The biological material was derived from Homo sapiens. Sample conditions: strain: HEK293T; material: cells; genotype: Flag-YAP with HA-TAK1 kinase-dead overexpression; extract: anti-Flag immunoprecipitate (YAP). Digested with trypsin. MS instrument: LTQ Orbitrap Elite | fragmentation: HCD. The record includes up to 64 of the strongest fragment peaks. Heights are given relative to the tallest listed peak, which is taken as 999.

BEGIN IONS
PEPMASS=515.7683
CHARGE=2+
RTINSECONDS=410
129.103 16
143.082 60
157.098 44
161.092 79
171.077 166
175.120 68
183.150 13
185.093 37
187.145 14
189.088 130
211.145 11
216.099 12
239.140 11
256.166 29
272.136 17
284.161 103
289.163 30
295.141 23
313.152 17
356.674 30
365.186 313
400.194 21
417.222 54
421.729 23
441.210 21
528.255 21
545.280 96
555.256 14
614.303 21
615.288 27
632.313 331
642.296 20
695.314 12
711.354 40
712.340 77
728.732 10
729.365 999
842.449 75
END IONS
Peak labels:
175.120 → y1
289.163 → y2
417.222 → y3
545.280 → y4
632.313 → y5
729.365 → y6
365.186 → y6(2+)
842.449 → y7
421.729 → y7(2+)
189.088 → b2
272.136 → y2-NH3
400.194 → y3-NH3
528.255 → y4-NH3
615.288 → y5-NH3
711.354 → y6-H2O
712.340 → y6-NH3
356.674 → y6-NH3(2+)
171.077 → b2-H2O
284.161 → b3-H2O
161.092 → a2
157.098 → internal-PS-CO
183.150 → internal-LP-CO
185.093 → internal-PS
211.145 → internal-LP
216.099 → internal-SQ
295.141 → internal-PSQ-H2O
313.152 → internal-PSQ
441.210 → internal-PSQQ
555.256 → internal-PSQQN
Likeliest peptide: STLPSQQNR
Estimated confidence: very high, 99%
PTMs: none; Chemical formula: C41H71N15O16; Mass error: +1.7 ppm; Bond coverage: 7 of 8; From protein: Transcriptional coactivator YAP1 (YAP1, P46937); Taxon: Homo sapiens; Order taken from the database: S1-T2